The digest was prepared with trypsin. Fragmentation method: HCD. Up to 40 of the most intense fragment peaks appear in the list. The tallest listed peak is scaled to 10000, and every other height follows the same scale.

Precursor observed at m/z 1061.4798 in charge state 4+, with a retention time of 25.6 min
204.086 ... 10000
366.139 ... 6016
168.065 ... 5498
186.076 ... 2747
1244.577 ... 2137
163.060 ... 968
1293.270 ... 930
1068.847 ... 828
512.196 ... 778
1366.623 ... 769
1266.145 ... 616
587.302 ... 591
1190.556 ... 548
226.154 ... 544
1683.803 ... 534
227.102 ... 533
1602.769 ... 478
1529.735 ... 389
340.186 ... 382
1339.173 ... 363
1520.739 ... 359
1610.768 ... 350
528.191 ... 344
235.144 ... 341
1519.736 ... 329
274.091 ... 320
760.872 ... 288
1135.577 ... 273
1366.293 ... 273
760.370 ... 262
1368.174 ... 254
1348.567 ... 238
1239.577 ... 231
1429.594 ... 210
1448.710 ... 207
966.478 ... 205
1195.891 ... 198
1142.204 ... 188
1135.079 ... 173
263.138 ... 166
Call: not identified